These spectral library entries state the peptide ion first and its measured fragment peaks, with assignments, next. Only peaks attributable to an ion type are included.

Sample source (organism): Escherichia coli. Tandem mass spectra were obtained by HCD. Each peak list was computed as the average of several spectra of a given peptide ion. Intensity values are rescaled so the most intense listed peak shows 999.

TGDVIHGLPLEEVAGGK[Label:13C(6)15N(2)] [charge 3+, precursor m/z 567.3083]
Masse 102.055 Int. 108 immonium E
Masse 110.071 Int. 999 immonium H
Masse 131.081 Int. 75 a2
Masse 137.116 Int. 337 y1-H2O
Masse 155.127 Int. 149 y1
Masse 159.076 Int. 93 b2
Masse 212.148 Int. 95 y2
Masse 269.170 Int. 183 y3
Masse 274.103 Int. 82 b3
Masse 340.186 Int. 54 internal PLE
Masse 340.206 Int. 179 y4
Masse 439.276 Int. 59 y5
Masse 469.228 Int. 47 internal PLEE
Masse 680.334 Int. 54 b7
Masse 697.359 Int. 70 y7
Masse 793.418 Int. 62 b8
Masse 907.494 Int. 46 y9
Confidence: very strong, 99%